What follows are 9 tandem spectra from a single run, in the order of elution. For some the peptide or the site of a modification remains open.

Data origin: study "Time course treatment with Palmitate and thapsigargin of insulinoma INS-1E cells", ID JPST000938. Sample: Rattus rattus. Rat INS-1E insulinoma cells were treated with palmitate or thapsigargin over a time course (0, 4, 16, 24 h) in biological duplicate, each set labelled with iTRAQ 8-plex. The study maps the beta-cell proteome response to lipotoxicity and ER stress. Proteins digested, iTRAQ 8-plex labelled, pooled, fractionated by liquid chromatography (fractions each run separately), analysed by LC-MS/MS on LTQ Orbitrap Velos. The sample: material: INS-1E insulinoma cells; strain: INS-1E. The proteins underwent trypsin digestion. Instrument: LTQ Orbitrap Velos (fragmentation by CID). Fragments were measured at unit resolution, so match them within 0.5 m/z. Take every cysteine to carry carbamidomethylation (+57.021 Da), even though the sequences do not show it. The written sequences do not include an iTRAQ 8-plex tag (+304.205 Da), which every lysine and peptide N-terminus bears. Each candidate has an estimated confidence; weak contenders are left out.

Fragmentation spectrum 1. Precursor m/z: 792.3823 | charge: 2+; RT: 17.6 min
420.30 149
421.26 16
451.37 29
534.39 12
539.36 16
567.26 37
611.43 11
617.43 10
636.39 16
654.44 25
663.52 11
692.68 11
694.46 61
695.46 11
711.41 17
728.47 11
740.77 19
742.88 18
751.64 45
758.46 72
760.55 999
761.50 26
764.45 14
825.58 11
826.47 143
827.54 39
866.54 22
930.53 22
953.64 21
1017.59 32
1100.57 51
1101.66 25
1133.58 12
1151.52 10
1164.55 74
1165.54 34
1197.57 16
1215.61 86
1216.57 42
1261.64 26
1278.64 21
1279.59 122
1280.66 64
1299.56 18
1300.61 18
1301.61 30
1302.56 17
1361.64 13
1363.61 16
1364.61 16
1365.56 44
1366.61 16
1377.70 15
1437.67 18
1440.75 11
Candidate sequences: {"DFSGDM[+15.9949]CK": "near certain"}
Mods: oxidation on M6
Theoretical neutral mass: 1582.7581 Da
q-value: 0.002
Neutral mass: 1582.750 Da
Peak assignments:
| m/z | ion |
|---|---|
| 420.30 | b1 |
| 421.26 | b1 M+1 |
| 451.37 | y1 |
| 567.26 | b2 |
| 611.43 | y2 |
| 654.44 | b3 |
| 711.41 | b4 |
| 758.46 | y3 |
| 826.47 | b5 |
| 827.54 | b5 M+1 |
| 930.53 | y5 |
| 1017.59 | y6 |
| 1164.55 | y7 |
| 1165.54 | y7 M+1 |

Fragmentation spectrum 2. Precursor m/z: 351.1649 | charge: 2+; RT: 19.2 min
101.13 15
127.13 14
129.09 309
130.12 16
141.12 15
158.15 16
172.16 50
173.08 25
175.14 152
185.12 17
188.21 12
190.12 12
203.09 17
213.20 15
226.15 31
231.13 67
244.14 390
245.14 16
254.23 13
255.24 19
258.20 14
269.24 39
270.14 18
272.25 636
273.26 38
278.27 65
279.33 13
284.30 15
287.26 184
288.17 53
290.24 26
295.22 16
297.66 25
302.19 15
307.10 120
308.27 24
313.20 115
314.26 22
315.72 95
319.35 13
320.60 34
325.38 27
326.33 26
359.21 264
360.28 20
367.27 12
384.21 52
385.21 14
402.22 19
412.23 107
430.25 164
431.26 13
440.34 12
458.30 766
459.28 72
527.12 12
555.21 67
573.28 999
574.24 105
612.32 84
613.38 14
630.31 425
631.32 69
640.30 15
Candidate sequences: no reliable match
Neutral mass: 700.315 Da

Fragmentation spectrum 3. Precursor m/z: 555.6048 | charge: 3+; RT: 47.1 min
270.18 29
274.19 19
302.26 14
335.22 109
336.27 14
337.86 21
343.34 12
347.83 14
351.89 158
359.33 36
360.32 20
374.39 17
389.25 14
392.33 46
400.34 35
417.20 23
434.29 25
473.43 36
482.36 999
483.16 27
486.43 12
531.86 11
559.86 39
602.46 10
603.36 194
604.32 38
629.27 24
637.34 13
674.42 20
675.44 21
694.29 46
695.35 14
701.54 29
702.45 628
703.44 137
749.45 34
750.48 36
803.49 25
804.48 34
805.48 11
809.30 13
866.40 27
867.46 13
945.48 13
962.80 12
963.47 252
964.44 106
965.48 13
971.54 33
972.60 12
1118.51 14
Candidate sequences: {"SPNVPGDFPDCR": "near certain"}
Mods: only the fixed ones
Theoretical neutral mass: 1663.7931 Da
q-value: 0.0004
Neutral mass: 1663.793 Da
Peak assignments:
| m/z | ion |
|---|---|
| 335.22 | y2 |
| 351.89 | b4^2 |
| 392.33 | b1 |
| 473.43 | y8-H2O^2 |
| 482.36 | y8^2 |
| 559.86 | b8^2 |
| 603.36 | b3 |
| 604.32 | b3 M+1 |
| 674.42 | a4 |
| 694.29 | y5 |
| 695.35 | y5 M+1 |
| 702.45 | b4 |
| 703.44 | b4 M+1 |
| 866.40 | y7 |
| 867.46 | y7 M+1 |
| 963.47 | y8 |
| 964.44 | y8 M+1 |
| 971.54 | b7 |
| 972.60 | b7 M+1 |

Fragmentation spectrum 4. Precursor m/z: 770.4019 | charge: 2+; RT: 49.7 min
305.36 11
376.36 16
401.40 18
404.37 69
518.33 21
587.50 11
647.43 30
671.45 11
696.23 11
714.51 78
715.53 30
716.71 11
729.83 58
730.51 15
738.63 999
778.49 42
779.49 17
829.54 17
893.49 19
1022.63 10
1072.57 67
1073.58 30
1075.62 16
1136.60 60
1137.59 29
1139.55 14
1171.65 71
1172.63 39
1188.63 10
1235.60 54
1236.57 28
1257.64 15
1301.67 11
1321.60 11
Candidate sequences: {"VNEDTM[+15.9949]ELIR": "very likely"}
Mods: oxidation on M6
Theoretical neutral mass: 1538.7917 Da
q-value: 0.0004
Neutral mass: 1538.789 Da
Peak assignments:
| m/z | ion |
|---|---|
| 376.36 | a1 |
| 404.37 | b1 |
| 518.33 | b2 |
| 647.43 | b3 |
| 778.49 | y6 |
| 779.49 | y6 M+1 |
| 1136.60 | y9 |
| 1137.59 | y9 M+1 |
| 1139.55 | b7 |
| 1235.60 | b8-NH3 |
| 1236.57 | b8-NH3 M+1 |

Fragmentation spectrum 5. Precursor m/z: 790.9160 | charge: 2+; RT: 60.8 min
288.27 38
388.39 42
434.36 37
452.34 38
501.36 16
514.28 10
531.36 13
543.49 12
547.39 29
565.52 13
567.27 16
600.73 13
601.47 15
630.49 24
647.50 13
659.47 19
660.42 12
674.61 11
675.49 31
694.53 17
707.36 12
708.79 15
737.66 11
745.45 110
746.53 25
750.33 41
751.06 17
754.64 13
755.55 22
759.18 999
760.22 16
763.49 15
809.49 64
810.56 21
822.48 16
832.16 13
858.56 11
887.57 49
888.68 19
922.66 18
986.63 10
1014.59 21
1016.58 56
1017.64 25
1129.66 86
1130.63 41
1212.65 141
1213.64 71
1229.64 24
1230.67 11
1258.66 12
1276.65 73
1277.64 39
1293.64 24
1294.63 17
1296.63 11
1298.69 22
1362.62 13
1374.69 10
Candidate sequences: {"M[+15.9949]IEDLQNELR": "near certain"}
Mods: oxidation on M1
Theoretical neutral mass: 1579.8183 Da
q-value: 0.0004
Neutral mass: 1579.817 Da
Peak assignments:
| m/z | ion |
|---|---|
| 288.27 | y2 |
| 452.34 | b1 |
| 531.36 | y4 |
| 547.39 | b2-H2O |
| 755.55 | y6-NH3 |
| 809.49 | b4 |
| 810.56 | b4 M+1 |
| 887.57 | y7 |
| 888.68 | y7 M+1 |
| 1016.58 | y8 |
| 1017.64 | y8 M+1 |
| 1129.66 | y9 |
| 1130.63 | y9 M+1 |
| 1276.65 | b8-NH3 |
| 1277.64 | b8-NH3 M+1 |
| 1293.64 | b8 |
| 1294.63 | b8 M+1 |

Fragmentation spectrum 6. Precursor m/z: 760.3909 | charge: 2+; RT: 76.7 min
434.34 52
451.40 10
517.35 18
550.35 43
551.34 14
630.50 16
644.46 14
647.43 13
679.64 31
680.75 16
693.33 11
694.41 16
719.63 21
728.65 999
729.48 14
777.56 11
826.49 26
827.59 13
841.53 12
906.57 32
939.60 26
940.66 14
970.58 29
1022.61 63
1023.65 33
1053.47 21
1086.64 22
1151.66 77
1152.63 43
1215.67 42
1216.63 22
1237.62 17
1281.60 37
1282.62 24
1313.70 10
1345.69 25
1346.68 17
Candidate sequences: {"EM[+15.9949]LFEFIDR": "very likely"}
Mods: oxidation on M2
Theoretical neutral mass: 1518.7695 Da
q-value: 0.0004
Neutral mass: 1518.767 Da
Peak assignments:
| m/z | ion |
|---|---|
| 434.34 | b1 |
| 550.35 | y4 |
| 551.34 | y4 M+1 |
| 694.41 | b3 |
| 826.49 | y6 |
| 827.59 | y6 M+1 |
| 841.53 | b4 |
| 939.60 | y7 |
| 940.66 | y7 M+1 |
| 970.58 | b5 |
| 1086.64 | y8 |
| 1345.69 | b8 |
| 1346.68 | b8 M+1 |

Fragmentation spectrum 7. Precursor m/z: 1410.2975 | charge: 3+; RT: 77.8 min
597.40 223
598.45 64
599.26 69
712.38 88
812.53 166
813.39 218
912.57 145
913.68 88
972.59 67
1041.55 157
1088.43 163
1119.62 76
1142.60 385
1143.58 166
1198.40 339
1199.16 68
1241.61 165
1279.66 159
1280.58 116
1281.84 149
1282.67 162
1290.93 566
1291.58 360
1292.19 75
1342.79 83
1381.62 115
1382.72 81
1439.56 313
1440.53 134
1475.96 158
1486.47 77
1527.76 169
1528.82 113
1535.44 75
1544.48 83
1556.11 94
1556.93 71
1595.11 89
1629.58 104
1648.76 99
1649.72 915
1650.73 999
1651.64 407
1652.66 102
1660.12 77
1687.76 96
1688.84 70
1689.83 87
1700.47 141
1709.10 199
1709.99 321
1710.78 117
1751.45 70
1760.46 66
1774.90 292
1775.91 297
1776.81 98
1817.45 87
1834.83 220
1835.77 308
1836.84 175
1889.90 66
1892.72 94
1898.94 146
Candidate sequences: {"FM[+15.9949]NVCFCCPIGQGYGLTESCGAGTVTEVTDYTTGR": "near certain"}
Mods: oxidation on M2
Theoretical neutral mass: 4227.8623 Da
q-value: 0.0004
Neutral mass: 4227.871 Da
Peak assignments:
| m/z | ion |
|---|---|
| 597.40 | y5 |
| 598.45 | y5 M+1 |
| 599.26 | b2 |
| 712.38 | y6 |
| 812.53 | b4 |
| 813.39 | y7 |
| 912.57 | y8 |
| 913.68 | y8 M+1 |
| 972.59 | b5 |
| 1041.55 | y9 |
| 1088.43 | y21^2 |
| 1119.62 | b6 |
| 1142.60 | y10 |
| 1143.58 | y10 M+1 |
| 1198.40 | y23^2 |
| 1241.61 | y11 |
| 1279.66 | b7 |
| 1280.58 | b7 M+1 |
| 1281.84 | y25-H2O^2 |
| 1290.93 | y25^2 |
| 1342.79 | y12 or b20-H2O^2 |
| 1381.62 | y13-H2O |
| 1382.72 | y13-H2O M+1 |
| 1439.56 | b8 |
| 1440.53 | b8 M+1 |
| 1475.96 | y28^2 |
| 1527.76 | y15 |
| 1528.82 | y15 M+1 |
| 1535.44 | b25-H2O^2 |
| 1544.48 | b25^2 |
| 1556.11 | y29^2 |
| 1595.11 | b26^2 |
| 1629.58 | y30^2 |
| 1649.72 | b10 |
| 1650.73 | b10 M+1 |
| 1687.76 | y16 |
| 1689.83 | b11-NH3 |
| 1709.10 | b28^2 or y31^2 |
| 1774.90 | y17 |
| 1775.91 | y17 M+1 |
| 1834.83 | b12 |
| 1835.77 | b12 M+1 |

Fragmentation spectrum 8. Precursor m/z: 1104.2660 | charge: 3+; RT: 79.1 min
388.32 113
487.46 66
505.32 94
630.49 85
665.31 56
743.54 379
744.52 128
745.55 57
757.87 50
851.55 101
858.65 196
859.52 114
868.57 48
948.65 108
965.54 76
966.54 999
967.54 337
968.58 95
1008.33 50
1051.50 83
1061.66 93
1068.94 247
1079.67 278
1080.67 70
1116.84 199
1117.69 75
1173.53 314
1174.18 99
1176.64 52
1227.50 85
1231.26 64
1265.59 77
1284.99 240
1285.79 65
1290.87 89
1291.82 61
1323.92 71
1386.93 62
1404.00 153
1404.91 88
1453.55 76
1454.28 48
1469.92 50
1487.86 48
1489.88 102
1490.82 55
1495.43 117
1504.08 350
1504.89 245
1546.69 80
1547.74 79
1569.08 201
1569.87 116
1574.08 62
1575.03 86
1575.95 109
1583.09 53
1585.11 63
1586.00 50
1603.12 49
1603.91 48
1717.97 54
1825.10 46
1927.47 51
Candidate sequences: {"TVCGEDLPPLTYEQLKDLNLLDR": "near certain"}
Mods: only the fixed ones
Theoretical neutral mass: 3309.7740 Da
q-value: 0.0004
Neutral mass: 3309.776 Da
Peak assignments:
| m/z | ion |
|---|---|
| 487.46 | b2-H2O |
| 505.32 | b2 |
| 630.49 | y5 |
| 743.54 | y6 |
| 851.55 | b5 |
| 858.65 | y7 |
| 859.52 | y7 M+1 |
| 948.65 | b6-H2O |
| 966.54 | b6 |
| 967.54 | b6 M+1 |
| 1061.66 | b7-H2O |
| 1079.67 | b7 |
| 1080.67 | b7 M+1 |
| 1116.84 | y16^2 |
| 1173.53 | y17^2 |
| 1176.64 | b8 |
| 1227.50 | b16^2 |
| 1284.99 | b17^2 |
| 1290.87 | y8 |
| 1291.82 | y8 M+1 |
| 1323.92 | y20^2 |
| 1404.00 | y9 |
| 1404.91 | y9 M+1 |
| 1453.55 | y22^2 |
| 1469.92 | b11-H2O |
| 1487.86 | b11 |
| 1569.08 | b22^2 |

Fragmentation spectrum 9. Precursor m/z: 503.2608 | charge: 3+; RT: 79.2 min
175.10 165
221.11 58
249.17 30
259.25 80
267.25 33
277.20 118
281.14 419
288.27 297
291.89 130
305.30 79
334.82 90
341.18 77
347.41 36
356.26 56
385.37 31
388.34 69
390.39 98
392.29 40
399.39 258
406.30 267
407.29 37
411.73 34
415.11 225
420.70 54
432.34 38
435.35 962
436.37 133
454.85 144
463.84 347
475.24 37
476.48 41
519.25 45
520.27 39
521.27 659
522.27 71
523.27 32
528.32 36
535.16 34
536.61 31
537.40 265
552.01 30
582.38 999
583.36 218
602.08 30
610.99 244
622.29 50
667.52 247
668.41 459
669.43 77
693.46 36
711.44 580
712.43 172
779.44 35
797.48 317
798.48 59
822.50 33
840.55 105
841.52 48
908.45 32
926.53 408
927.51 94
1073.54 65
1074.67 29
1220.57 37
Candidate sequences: {"TDFEEFFLR": "near certain"}
Mods: only the fixed ones
Theoretical neutral mass: 1506.7661 Da
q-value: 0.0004
Neutral mass: 1506.761 Da
Peak assignments:
| m/z | ion |
|---|---|
| 175.10 | y1 |
| 288.27 | y2 |
| 291.89 | y4^2 |
| 334.82 | b3^2 |
| 356.26 | y5^2 |
| 390.39 | b4-H2O^2 |
| 399.39 | b4^2 |
| 406.30 | b1 |
| 407.29 | b1 M+1 |
| 411.73 | y6-H2O^2 |
| 420.70 | y6^2 |
| 435.35 | y3 |
| 436.37 | y3 M+1 |
| 454.85 | b5-H2O^2 |
| 463.84 | b5^2 |
| 521.27 | b2 |
| 522.27 | b2 M+1 |
| 528.32 | b6-H2O^2 |
| 537.40 | b6^2 |
| 552.01 | y8^2 |
| 582.38 | y4 |
| 583.36 | y4 M+1 |
| 610.99 | b7^2 |
| 667.52 | b8^2 |
| 668.41 | b3 |
| 669.43 | b3 M+1 |
| 693.46 | y5-H2O |
| 711.44 | y5 |
| 712.43 | y5 M+1 |
| 779.44 | b4-H2O |
| 797.48 | b4 |
| 798.48 | b4 M+1 |
| 822.50 | y6-H2O |
| 840.55 | y6 |
| 841.52 | y6 M+1 |
| 908.45 | b5-H2O |
| 926.53 | b5 |
| 927.51 | b5 M+1 |
| 1073.54 | b6 |
| 1074.67 | b6 M+1 |
| 1220.57 | b7 |